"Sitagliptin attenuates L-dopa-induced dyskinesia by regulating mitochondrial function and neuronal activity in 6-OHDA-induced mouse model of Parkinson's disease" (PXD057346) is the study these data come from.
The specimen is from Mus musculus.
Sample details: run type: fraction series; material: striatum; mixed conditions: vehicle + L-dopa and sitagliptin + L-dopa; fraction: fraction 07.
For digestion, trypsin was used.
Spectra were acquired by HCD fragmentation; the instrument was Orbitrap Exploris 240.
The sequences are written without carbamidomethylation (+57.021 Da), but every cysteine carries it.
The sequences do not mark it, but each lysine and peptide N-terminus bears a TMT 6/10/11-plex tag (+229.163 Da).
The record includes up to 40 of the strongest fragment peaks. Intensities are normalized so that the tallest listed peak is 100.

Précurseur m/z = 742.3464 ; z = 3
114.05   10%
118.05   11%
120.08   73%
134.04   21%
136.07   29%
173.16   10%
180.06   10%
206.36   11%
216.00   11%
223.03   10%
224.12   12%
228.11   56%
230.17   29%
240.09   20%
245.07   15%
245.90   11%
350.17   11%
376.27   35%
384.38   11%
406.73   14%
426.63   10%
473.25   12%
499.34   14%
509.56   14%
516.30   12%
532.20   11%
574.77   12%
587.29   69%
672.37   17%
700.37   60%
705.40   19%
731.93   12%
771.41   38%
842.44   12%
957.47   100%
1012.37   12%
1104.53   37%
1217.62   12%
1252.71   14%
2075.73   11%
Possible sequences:
1) NENLAAN(deam)FLLQQNFDED (near certain)
Modified residues: deamidation on N7 | Calculated mass: 2224.0487 Da | Error: -14.1 ppm | Explained intensity: 54% | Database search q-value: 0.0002 | Species: Mus musculus | Measured neutral mass: 2224.017 Da | Residues the ladder does not order: N1-E2, L10-E16
Interpreted peaks: 120.08 = F immonium; 134.04 = y1; 230.17 = cleaved tag; 245.07 = y2-18; 473.25 = b2; 587.29 = b3; 672.37 = a4; 700.37 = b4; 771.41 = b5; 842.44 = b6; 957.47 = b7; 1104.53 = b8; 1217.62 = b9